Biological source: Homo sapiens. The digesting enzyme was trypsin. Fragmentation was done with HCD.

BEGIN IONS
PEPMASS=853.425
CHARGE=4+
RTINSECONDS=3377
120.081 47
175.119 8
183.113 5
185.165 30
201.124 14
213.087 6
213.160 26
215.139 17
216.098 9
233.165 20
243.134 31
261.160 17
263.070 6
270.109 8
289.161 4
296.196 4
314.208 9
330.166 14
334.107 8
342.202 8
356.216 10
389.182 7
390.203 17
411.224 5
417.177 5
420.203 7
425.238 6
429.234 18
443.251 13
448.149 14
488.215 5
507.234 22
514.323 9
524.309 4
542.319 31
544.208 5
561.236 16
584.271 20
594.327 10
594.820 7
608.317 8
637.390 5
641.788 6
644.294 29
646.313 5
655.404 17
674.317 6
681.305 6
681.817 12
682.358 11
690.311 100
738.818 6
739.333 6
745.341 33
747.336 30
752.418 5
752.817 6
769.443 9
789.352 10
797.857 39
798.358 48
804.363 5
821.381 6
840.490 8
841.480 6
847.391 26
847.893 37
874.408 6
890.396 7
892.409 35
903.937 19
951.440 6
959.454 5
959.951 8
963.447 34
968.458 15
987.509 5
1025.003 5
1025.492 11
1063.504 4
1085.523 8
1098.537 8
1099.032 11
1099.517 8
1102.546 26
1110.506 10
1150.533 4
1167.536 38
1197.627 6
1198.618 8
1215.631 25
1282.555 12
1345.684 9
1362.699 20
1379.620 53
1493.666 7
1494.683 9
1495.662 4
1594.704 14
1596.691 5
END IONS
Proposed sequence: VLTDILNAM[Oxidation]DIFIELVTNPDGFAFTHSMNR (firm)
Calculated monoisotopic mass: 3409.6686 Da
Explained intensity: 87%
Protein match: Carboxypeptidase A5 (CPA5, Q8WXQ8)
Protein positions: 222-251
Species: Homo sapiens
Ion assignments:
y12^2+ 690.311
y12 1379.620
y14^2+ isotope 798.358
immonium F 120.081
y14^2+ 797.857
y10 1167.536
y15^2+ isotope 847.893
y7 892.409
y8 963.447
y6 745.341
b5 542.319
internal IE 243.134
a2 185.165
y13^2+ 747.336
y5 644.294
y15^2+ 847.391
b10 1102.546
b2 213.160
b11 1215.631
y4 507.234
b12 1362.699
internal IF-28 233.165
y10^2+ 584.271
y16^2+ 903.937
b4 429.234
internal LT 215.139
b6 655.404
internal IF 261.160
internal FIE 390.203
y17^2+ 968.458
internal VT 201.124
internal NAM[Oxidation]D 448.149
internal LTD 330.166
y14 1594.704
internal LTDI 443.251
y11 1282.555
y19^2+ isotope 1099.032
y14-17^2+ 789.352
internal IEL 356.216
y9 1110.506
internal TN 216.098
b7 769.443
a5 514.323
b3 314.208
b12-17 1345.684
internal AM[Oxidation]D 334.107
internal PDG 270.109
b8 840.490
b10-17 1085.523
y17-17^2+ 959.951
y1 175.119
internal DIL 342.202
y19^2+ 1098.537
y3 420.203
y13 1493.666
y11^2+ 641.788
b11-18 1197.627
y12-18^2+ 681.305
y7-18 874.408
internal PD 213.087
internal M[Oxidation]D 263.070
y13-17^2+ 738.818
b4-18 411.224
b9 987.509
y17-18^2+ 959.454
internal PDGF 417.177
b7-17 752.418
b6-18 637.390
y18^2+ 1025.003
internal PDGFA 488.215
internal VT-18 183.113
y2 289.161
b3-18 296.196
b5-18 524.309